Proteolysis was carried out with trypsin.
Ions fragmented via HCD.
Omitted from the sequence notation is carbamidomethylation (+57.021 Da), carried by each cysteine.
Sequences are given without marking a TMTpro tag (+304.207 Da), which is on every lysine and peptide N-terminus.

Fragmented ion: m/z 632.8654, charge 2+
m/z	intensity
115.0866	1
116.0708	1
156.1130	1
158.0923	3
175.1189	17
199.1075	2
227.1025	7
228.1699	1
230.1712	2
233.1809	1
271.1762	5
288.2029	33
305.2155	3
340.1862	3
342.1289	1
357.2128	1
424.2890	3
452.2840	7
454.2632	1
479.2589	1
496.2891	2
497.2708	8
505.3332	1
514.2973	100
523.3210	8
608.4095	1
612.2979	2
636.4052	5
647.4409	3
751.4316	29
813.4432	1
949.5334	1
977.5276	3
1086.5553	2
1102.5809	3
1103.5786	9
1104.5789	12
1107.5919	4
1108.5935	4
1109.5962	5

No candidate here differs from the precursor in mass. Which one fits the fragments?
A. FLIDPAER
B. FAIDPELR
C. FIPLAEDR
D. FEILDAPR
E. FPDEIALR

Option B, FAIDPELR.

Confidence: 99%
What each peak is:
| m/z | ion |
|---|---|
| 514.30 | y4 |
| 288.20 | y2 |
| 751.43 | b4 |
| 175.12 | y1 |
| 497.27 | y4-NH3 |
| 523.32 | b2 |
| 227.10 | int PE |
| 452.28 | b1 |
| 271.18 | y2-NH3 |
| 636.41 | b3 |
| 158.09 | y1-NH3 |
| 977.53 | b6 |
| 305.22 | intact tag |
| 340.19 | int PEL |
| 424.29 | a1 |
| 199.11 | int PE-CO |
| 496.29 | y4-H2O |
| 612.30 | y5-NH3 |
| 813.44 | y7 |
| 608.41 | a3 |
| 342.13 | int DPE |
| 949.53 | a6 |